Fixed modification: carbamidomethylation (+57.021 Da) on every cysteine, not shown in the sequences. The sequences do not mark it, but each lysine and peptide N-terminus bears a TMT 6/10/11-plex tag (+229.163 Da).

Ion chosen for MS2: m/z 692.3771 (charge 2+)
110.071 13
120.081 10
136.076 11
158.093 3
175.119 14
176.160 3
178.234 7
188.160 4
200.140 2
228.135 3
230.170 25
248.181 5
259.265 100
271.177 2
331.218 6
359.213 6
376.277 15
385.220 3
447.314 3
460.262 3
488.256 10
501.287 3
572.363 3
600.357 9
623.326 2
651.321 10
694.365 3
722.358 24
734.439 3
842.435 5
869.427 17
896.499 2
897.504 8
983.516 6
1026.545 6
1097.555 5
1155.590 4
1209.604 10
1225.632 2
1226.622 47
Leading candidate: EEYAFLNLR
Chance of being right: 99%
Modifications: only the fixed ones; Molecular formula: C61[13C]4H99N14[15N]O18; Calculated mass: 1382.7397 Da; Precursor mass error: -0.0 ppm; Intensity explained: 37%; Bond coverage: 6 of 8; Neutral mass: 1382.740 Da; Order taken from the database: L6-L8
Marked peaks:
y1	175.119
y7	896.499
b1	359.213
b2	488.256
b3	651.321
b4	722.358
b5	869.427
y1-NH3	158.093
y2-NH3	271.177
y3-NH3	385.220
a1	331.218
a2	460.262
a3	623.326
a4	694.365
Imm-F	120.081
Imm-Y	136.076
tag ion	230.170

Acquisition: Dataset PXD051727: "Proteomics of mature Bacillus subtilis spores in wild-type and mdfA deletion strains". Derived from Bacillus subtilis PY79. Recorded for this sample: strain: PY79; material: mature spores; extract: high pH reversed-phase peptide fraction; fraction: 3. The peptides result from digestion with trypsin. Data acquired on Orbitrap Fusion.